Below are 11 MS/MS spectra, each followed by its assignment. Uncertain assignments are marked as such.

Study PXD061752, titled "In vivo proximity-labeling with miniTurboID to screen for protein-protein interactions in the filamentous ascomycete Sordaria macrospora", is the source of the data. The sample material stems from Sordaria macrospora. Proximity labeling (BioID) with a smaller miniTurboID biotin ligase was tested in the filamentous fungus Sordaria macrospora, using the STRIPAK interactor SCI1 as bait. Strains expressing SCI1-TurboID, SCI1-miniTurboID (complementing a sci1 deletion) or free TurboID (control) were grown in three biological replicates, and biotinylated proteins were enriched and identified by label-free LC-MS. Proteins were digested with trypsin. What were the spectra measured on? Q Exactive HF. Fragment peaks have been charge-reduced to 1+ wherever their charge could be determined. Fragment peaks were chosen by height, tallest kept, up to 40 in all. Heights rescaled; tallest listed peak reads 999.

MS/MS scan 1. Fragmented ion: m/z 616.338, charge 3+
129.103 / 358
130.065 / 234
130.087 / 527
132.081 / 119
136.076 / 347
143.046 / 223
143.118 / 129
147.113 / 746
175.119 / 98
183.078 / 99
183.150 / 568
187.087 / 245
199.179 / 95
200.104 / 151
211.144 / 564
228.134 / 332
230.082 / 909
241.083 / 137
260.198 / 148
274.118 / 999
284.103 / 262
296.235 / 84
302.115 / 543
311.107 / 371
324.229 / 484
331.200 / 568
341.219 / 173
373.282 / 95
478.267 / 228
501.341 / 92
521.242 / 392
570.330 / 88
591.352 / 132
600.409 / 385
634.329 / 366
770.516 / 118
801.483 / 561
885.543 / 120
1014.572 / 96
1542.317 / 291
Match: YM[+15.9949]PLIAQEDGIVQLIK
Posterior probability: 99%
Runners-up: none close
Modified residues: oxidation on M2
Explained intensity: 39%
Bonds covered: 10 of 15
Peak identities: 129.103 y1-18, 130.087 y1-17, 136.076 Imm-Y, 147.113 y1, 260.198 y2, 311.107 b2, 324.229 internal-PLI, 341.219 internal-IVQ, 373.282 y3, 501.341 y4, 521.242 b4, 570.330 b5-64, 600.409 y5, 634.329 b5, 770.516 y7, 885.543 y8

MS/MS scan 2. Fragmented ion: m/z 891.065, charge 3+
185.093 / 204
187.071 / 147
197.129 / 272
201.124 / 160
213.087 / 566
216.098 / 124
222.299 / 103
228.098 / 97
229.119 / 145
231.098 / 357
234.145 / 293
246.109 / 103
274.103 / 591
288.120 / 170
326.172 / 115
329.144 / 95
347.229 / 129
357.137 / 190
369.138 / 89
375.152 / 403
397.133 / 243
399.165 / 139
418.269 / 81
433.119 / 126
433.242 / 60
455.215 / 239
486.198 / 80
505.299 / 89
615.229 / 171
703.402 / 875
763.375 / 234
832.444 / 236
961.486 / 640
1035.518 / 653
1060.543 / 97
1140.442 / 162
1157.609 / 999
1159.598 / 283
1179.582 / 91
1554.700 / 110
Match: SGETPDWSASMQSQPVEEPTSALSK + a sodium ion in place of a proton (+21.982 Da) (site open)
Posterior probability: 40%
Runners-up: none close
Peak identities: 187.071 internal-GE, 197.129 internal-PV, 201.124 y4-17^2, 213.087 internal-ET-18, 216.098 internal-QS, 229.119 internal-VE, 231.098 internal-ET, 234.145 y2, 246.109 a3, 274.103 b3, 288.120 internal-GET, 326.172 internal-PVE, 347.229 y3, 375.152 b4, 418.269 y4, 455.215 internal-PVEE, 505.299 y5, 703.402 y7, 832.444 y8, 961.486 y9, 1157.609 y11

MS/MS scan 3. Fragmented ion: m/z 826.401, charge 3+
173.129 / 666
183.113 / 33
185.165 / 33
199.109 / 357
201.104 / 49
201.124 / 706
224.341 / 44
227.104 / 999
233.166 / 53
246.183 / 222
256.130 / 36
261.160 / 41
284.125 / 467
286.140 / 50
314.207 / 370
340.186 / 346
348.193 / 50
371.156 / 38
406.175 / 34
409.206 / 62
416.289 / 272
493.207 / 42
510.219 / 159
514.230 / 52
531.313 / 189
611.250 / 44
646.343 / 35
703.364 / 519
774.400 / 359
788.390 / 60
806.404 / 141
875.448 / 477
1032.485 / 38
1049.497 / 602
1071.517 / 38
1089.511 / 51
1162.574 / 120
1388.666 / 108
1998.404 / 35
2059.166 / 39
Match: TVIFSGGGSPGEPEIC[+71.0371]TAGDDGLVK
Posterior probability: 90%
Runners-up: none close
Modified residues: propionamide on C16
Explained intensity: 94%
Bonds covered: 13 of 24
Peak identities: 173.129 a2, 183.113 b2-18, 199.109 internal-EP-28, 201.124 b2, 227.104 internal-EP, 233.166 internal-IF-28, 246.183 y2, 261.160 internal-IF, 284.125 internal-PGE, 286.140 internal-DGL, 314.207 b3, 340.186 internal-PEI, 348.193 internal-IFS, 371.156 internal-SPGE, 416.289 y4, 510.219 internal-PGEPE, 514.230 internal-PEIC[+71.0371], 531.313 y5, 646.343 y6, 703.364 y7, 774.400 y8, 788.390 b9-18, 806.404 b9, 875.448 y9, 1049.497 y10, 1071.517 b12-18, 1089.511 b12, 1162.574 y11, 1388.666 y13

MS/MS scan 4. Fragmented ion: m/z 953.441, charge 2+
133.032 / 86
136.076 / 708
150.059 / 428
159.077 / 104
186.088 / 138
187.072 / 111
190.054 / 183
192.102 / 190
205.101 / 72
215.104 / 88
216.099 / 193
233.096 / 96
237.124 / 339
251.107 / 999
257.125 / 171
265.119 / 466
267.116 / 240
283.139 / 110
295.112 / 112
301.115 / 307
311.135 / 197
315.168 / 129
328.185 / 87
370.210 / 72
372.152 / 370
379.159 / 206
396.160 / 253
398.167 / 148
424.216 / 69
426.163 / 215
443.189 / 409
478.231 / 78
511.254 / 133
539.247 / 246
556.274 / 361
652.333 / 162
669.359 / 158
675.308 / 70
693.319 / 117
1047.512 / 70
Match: DANAALLSQYSQVMYTM
Posterior probability: 99%
Runners-up: none close
Modified residues: none
Explained intensity: 82%
Bonds covered: 9 of 16
Peak identities: 136.076 Imm-Y, 150.059 y1, 159.077 a2, 186.088 internal-AN, 187.072 b2, 216.099 internal-SQ, 233.096 y2-18, 237.124 internal-YT-28, 251.107 y2, 257.125 internal-ANA, 265.119 internal-YT, 267.116 internal-MY-28, 295.112 internal-MY, 301.115 b3, 315.168 internal-SQV, 370.210 internal-NAAL, 372.152 b4, 379.159 internal-SQY, 396.160 y3-18, 426.163 b5-17, 443.189 b5, 478.231 internal-YSQV, 539.247 b6-17, 556.274 b6, 652.333 b7-17, 669.359 b7, 1047.512 b10

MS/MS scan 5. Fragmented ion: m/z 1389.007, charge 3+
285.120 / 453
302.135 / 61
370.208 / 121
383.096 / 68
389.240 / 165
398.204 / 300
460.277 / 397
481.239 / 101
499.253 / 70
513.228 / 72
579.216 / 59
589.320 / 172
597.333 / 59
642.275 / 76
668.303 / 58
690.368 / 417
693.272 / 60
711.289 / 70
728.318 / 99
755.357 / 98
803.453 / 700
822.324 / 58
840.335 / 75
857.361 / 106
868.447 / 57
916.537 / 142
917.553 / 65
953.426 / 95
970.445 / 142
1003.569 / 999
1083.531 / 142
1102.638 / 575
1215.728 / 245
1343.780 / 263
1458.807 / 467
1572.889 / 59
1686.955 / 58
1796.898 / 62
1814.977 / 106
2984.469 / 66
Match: SQS[+79.9663]LTNDELLNAAGEELKNQDENIDQLVSILTEALEK
Posterior probability: 55%
Runners-up: S[+79.9663]QSLTNDELLNAAGEELKNQDENIDQLVSILTEALEK, probability 40%
Peak identities for the leading candidate: 285.120 b3-98, 302.135 internal-TEA, 370.208 internal-LNAA, 383.096 b3, 389.240 y3, 398.204 b4-98, 460.277 y4, 499.253 b5-98, 579.216 b5-18, 589.320 y5, 690.368 y6, 728.318 b7-98, 803.453 y7, 857.361 b8-98, 916.537 y8, 970.445 b9-98, 1003.569 y9, 1083.531 b10-98, 1102.638 y10, 1215.728 y11, 1343.780 y12, 1458.807 y13, 1814.977 y16

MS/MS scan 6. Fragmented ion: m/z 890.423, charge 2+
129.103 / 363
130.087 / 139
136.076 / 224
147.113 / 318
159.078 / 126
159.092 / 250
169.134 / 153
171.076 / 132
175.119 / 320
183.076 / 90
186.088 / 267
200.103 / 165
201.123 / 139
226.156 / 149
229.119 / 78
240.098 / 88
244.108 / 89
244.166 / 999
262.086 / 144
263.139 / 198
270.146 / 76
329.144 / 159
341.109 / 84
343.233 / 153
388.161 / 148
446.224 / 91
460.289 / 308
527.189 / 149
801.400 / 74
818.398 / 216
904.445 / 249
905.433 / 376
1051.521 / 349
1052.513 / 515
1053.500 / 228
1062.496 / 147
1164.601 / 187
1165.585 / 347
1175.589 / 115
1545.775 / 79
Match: AQGDGWIFSGGQ[+0.9840]DATIR
Posterior probability: 85%
Runners-up: none close
Modified residues: deamidation on Q12
Explained intensity: 32%
Bonds covered: 7 of 16
Peak identities: 159.092 Imm-W, 175.119 y1, 183.076 b2-17, 200.103 b2, 240.098 b3-17, 460.289 y4, 818.398 y8, 905.433 y9, 1052.513 y10, 1165.585 y11

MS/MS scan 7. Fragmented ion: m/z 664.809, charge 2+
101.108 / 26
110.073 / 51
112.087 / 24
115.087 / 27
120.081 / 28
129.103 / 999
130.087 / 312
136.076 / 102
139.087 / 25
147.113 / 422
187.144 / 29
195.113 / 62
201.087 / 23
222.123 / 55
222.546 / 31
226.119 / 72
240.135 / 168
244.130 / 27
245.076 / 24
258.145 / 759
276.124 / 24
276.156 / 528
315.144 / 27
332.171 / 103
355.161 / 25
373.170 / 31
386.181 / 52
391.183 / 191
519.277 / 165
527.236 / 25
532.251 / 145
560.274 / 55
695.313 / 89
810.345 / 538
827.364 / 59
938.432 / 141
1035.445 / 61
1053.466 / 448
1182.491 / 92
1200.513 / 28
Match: [+27.9949]-FRAEYDKDEK
Posterior probability: 90%
Runners-up: none close
Modified residues: formylation on the N-terminus
Explained intensity: 87%
Bonds covered: 7 of 9
Peak identities: 101.108 Imm-K, 112.087 Imm-R-17, 120.081 Imm-F, 129.103 y1-18, 130.087 y1-17, 136.076 Imm-Y, 147.113 y1, 201.087 internal-AE, 244.130 internal-DK, 245.076 internal-DE, 258.145 y2-18, 276.156 y2, 315.144 b2-17, 332.171 b2, 373.170 y3-18, 386.181 b3-17, 391.183 y3, 519.277 y4, 527.236 b8^2, 532.251 b4, 695.313 b5, 810.345 b6, 938.432 b7, 1035.445 b8-18, 1053.466 b8

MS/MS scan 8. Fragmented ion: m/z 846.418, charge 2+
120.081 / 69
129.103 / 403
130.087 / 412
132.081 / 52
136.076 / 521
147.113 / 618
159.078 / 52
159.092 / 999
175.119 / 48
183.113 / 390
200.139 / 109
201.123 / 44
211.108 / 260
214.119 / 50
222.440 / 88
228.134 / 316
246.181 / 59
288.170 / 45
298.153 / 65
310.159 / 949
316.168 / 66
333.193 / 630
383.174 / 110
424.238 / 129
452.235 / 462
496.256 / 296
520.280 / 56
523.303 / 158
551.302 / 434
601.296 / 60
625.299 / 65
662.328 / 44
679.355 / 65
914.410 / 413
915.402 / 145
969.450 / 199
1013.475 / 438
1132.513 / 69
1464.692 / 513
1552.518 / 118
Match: LNPK[+226.0776]VGTMEYWK
Posterior probability: 90%
Runners-up: none close
Modified residues: biotinylation on K4
Explained intensity: 72%
Bonds covered: 7 of 11
Peak identities: 129.103 y1-18, 130.087 y1-17, 136.076 Imm-Y, 147.113 y1, 159.078 internal-GT, 159.092 Imm-W, 200.139 a2, 211.108 b2-17, 228.134 b2, 316.168 y2-17, 333.193 y2, 424.238 internal-PK[+226.0776]-28, 452.235 internal-PK[+226.0776], 496.256 y3, 551.302 internal-PK[+226.0776]V, 625.299 y4, 662.328 b4-17, 679.355 b4, 914.410 y7, 1013.475 y8, 1464.692 y10

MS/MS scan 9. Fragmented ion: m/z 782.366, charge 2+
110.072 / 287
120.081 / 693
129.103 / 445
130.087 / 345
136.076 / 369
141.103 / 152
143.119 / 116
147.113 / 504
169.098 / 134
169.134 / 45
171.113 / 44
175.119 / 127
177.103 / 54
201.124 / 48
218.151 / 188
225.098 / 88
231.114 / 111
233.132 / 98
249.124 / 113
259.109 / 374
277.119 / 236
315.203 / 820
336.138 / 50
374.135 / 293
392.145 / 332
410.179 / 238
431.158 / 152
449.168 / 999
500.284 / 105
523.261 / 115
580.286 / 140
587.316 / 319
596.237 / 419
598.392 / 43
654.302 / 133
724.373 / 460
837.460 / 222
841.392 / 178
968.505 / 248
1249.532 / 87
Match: [+27.9949]-FTDGFMIHSGQPAK
Posterior probability: 90%
Runners-up: none close
Modified residues: formylation on the N-terminus
Explained intensity: 84%
Bonds covered: 11 of 13
Peak identities: 110.072 Imm-H, 120.081 Imm-F, 129.103 y1-18, 130.087 y1-17, 141.103 internal-PA-28, 147.113 y1, 169.098 internal-PA, 201.124 y2-17, 218.151 y2, 225.098 internal-HS, 249.124 a2, 259.109 b2-18, 277.119 b2, 315.203 y3, 336.138 internal-GFM, 374.135 b3-18, 392.145 b3, 410.179 internal-HSGQ, 431.158 b4-18, 449.168 b4, 500.284 y5, 587.316 y6, 596.237 b5, 724.373 y7, 837.460 y8, 968.505 y9, 1249.532 b11

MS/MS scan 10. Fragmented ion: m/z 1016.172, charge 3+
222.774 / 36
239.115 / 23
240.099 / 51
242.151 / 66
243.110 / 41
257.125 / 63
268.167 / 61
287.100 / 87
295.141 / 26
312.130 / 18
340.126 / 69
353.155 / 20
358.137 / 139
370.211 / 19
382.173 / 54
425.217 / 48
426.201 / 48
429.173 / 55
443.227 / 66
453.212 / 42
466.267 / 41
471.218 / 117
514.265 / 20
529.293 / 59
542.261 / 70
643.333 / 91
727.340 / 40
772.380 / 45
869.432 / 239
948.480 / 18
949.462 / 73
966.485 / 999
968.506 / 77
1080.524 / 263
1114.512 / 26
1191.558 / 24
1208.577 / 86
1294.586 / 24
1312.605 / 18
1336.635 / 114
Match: GGGDAIAGGATATNPTIATLQQNPPENK[+226.0776]R
Posterior probability: 90%
Runners-up: none close
Modified residues: biotinylation on K28
Explained intensity: 84%
Bonds covered: 15 of 28
Peak identities: 242.151 internal-LQ, 243.110 internal-QN, 257.125 internal-QQ, 287.100 b4, 340.126 b5-18, 358.137 b5, 370.211 internal-LQQ, 443.227 a6, 453.212 b6-18, 471.218 b6, 514.265 a7, 529.293 y2, 542.261 b7, 643.333 y3, 727.340 b10, 772.380 y4, 869.432 y5, 948.480 y6-18, 949.462 y6-17, 966.485 y6, 1080.524 y7, 1114.512 b14, 1191.558 y8-17, 1208.577 y8, 1294.586 b16-18, 1312.605 b16, 1336.635 y9

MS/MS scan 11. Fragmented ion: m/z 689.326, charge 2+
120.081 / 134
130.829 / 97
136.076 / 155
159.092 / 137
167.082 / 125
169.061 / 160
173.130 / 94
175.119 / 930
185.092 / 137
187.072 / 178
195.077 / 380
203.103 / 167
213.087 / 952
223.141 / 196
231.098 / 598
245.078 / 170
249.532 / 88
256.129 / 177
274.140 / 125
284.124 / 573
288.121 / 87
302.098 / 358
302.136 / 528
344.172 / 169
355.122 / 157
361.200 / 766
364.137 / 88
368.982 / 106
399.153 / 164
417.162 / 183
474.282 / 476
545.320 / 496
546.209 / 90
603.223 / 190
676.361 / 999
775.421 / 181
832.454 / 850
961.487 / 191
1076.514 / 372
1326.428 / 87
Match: [+27.9949]-TTADEGVMALWR
Posterior probability: 90%
Runners-up: none close
Modified residues: formylation on the N-terminus
Explained intensity: 82%
Bonds covered: 10 of 11
Peak identities: 159.092 Imm-W, 175.119 y1, 187.072 internal-AD, 203.103 a2, 213.087 b2-18, 231.098 b2, 245.078 internal-DE, 274.140 a3, 284.124 b3-18, 288.121 internal-TAD, 302.098 internal-DEG, 302.136 b3, 344.172 y2-17, 361.200 y2, 399.153 b4-18, 417.162 b4, 474.282 y3, 545.320 y4, 546.209 b5, 603.223 b6, 676.361 y5, 775.421 y6, 832.454 y7, 961.487 y8, 1076.514 y9